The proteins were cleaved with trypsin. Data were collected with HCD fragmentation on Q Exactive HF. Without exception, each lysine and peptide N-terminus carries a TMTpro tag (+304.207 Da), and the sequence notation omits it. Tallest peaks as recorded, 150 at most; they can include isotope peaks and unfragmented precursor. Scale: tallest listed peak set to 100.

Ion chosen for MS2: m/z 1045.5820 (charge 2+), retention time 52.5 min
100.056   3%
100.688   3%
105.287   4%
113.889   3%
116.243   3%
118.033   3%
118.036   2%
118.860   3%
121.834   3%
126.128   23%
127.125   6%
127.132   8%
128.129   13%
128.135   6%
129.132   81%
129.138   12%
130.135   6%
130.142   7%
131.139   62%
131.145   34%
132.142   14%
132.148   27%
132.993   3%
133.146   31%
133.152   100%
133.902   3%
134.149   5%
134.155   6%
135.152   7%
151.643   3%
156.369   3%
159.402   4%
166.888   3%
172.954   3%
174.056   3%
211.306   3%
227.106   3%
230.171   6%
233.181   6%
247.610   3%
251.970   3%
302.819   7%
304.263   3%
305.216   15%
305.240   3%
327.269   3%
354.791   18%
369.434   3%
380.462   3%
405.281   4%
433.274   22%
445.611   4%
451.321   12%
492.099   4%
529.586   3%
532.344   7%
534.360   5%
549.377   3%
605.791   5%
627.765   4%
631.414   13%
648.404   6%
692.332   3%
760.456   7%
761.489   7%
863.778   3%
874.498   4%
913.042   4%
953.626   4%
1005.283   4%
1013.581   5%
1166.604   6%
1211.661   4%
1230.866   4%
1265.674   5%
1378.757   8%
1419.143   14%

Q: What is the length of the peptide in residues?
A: A total of 13 residues.

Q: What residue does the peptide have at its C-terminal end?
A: Residue: lysine (K).

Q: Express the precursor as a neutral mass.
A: M = (m/z − 1.00728) × 2 = 2089.149 Da.

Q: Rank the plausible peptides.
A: QVVEGGYEVLNM[+15.9949]K
Match confidence: 0.99

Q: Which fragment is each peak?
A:
mz,ion
133.152,tag reporter
129.132,tag reporter
131.139,tag reporter
131.145,tag reporter
133.146,tag reporter
132.148,tag reporter
126.128,tag reporter
433.274,b1
305.216,cleaved tag
132.142,tag reporter
128.129,tag reporter
631.414,b3
129.138,tag reporter
451.321,y1
1378.757,b10
127.132,tag reporter
761.489,y4-CH4SO
135.152,tag reporter
760.456,b4
532.344,b2
130.142,tag reporter
127.125,tag reporter
128.135,tag reporter
1166.604,b8
130.135,tag reporter
134.155,tag reporter
648.404,y3-CH4SO
534.360,y2-CH4SO
1265.674,b9
134.149,tag reporter
1013.581,p-CH4SO^2
874.498,b6
405.281,a1

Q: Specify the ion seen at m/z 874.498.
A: That peak, m/z 874.498, is b6: the first 6 residues (QVVEGG), charge 1+.

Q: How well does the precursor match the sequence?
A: Calculation gives m/z 1045.5760, hence an error of +5.7 ppm.

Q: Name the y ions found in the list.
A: y1.